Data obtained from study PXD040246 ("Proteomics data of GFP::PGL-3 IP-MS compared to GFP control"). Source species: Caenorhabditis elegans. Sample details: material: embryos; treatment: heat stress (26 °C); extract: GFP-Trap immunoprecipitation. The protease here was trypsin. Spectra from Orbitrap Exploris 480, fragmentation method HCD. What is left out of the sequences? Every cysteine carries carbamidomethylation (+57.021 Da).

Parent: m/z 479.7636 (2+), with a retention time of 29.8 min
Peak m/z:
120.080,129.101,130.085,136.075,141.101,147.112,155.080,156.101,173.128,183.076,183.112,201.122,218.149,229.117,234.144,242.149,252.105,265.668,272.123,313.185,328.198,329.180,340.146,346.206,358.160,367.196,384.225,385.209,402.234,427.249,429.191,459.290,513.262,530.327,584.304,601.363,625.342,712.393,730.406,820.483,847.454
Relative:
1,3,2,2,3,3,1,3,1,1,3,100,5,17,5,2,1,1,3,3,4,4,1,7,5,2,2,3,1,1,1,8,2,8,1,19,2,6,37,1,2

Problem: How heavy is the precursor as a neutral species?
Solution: Subtract 1.00728 from the m/z and multiply the result by 2: 957.513 Da.

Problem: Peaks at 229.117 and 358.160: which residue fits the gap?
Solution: The match is glutamate (E): gap 129.043, residue mass 129.043.

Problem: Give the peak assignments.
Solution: y1 147.112, y2 218.149, y3 346.206, y4 459.290, y5 530.327, y5++ 265.668, y6 601.363, y7 730.406, b2 229.117, b3 358.160, y1-H2O 129.101, y1-NH3 130.085, y3-H2O 328.198, y3-NH3 329.180, y7-H2O 712.393, b3-H2O 340.146, a2 201.122, LQ internal 242.149, EAA internal 272.123, ALQ internal 313.185, AALQ internal 384.225, IEAA internal 385.209

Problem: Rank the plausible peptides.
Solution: DIEAALQAK (confidence 0.99)

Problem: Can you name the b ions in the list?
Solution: b2 and b3.

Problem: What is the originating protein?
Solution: Glutathione peroxidase 2 (gpx-2, O62327), residues 154 to 162.

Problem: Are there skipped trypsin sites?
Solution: Missed cleavages: none.

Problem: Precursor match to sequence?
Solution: Theory gives m/z 479.7638; the error is then -0.5 ppm.